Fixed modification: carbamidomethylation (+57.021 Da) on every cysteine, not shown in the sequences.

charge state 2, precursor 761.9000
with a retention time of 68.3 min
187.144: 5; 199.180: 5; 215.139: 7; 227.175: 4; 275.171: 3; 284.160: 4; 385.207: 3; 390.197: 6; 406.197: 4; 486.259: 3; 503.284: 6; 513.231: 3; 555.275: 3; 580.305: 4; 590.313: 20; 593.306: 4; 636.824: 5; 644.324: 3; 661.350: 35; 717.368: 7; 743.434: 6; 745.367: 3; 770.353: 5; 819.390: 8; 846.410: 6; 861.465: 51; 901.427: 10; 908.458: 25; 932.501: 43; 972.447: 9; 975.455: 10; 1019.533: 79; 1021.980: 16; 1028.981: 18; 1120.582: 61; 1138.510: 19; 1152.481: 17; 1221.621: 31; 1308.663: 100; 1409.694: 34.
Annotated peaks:
  275.171 y2 +QK
  390.197 y3 +D
  503.284 y4 +L
  590.313 y5 +S
  661.350 y6 +A
  861.465 y8 +TV
  932.501 y9 +A
  1019.533 y10 +S
  1120.582 y11 +T
  1221.621 y12 +T
  1308.663 y13 +S
  215.139 b2 +IT
  284.160 b3-H2O
  385.207 b4-H2O
  486.259 b5-H2O
  644.324 b7-H2O
  745.367 b8-H2O
  187.144 a2
Putative peptide: ITSTTSATVASLDQK
ID confidence: very strong
Modifications: none
Calculated monoisotopic mass: 1521.7886 Da
Backbone bonds with an ion: 11 of 14
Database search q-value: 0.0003

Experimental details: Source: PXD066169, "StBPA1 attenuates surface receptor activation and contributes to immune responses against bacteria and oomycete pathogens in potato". Sample origin: Solanum tuberosum. Proteins were digested with trypsin. Note that the instrument was Q Exactive.